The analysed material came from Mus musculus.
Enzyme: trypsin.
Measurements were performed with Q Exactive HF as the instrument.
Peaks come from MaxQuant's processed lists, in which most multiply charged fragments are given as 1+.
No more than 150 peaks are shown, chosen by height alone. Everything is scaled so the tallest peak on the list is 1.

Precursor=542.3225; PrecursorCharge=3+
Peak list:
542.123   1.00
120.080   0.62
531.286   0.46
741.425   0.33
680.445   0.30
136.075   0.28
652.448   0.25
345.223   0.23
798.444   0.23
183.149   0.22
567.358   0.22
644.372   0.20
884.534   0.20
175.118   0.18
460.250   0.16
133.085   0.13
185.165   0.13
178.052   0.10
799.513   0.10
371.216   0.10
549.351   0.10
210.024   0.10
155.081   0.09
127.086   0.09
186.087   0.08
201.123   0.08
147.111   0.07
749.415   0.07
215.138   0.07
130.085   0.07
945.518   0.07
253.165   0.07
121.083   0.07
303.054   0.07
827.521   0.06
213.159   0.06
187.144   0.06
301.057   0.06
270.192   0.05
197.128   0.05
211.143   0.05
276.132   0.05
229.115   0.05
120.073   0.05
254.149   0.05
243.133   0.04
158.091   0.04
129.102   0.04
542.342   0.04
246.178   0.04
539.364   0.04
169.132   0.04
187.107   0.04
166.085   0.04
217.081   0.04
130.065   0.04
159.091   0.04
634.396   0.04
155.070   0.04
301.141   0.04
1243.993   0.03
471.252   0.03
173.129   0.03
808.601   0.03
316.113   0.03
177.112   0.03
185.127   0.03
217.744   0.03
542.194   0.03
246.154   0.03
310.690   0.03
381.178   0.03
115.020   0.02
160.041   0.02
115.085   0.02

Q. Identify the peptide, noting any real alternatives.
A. LRPVTIFGPIADVAR [0.99]

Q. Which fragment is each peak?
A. 120.080 immonium F | 121.083 immonium F isotope | 127.086 b2-NH3²⁺ | 155.081 GP internal | 158.091 y1-NH3 | 169.132 PV-CO internal | 173.129 VT-CO internal | 175.118 y1 | 183.149 PI-CO internal | 185.127 IA internal | 187.144 TI-CO internal | 197.128 PV internal | 201.123 VT internal | 211.143 PI internal | 215.138 TI internal | 246.154 y2 | 253.165 b2-NH3 | 270.192 b2 | 345.223 y3 | 371.216 y7²⁺ | 460.250 y4 | 531.286 y5 | 539.364 a5 | 549.351 b5-H2O | 567.358 b5 | 644.372 y6 | 652.448 a6 | 680.445 b6 | 741.425 y7 | 798.444 y8 | 799.513 a7 | 827.521 b7 | 884.534 b8 | 945.518 y9

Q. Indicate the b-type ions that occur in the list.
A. b2, b5, b6, b7 and b8.

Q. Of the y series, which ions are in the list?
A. y1, y2, y3, y4, y5, y6, y7, y8 and y9.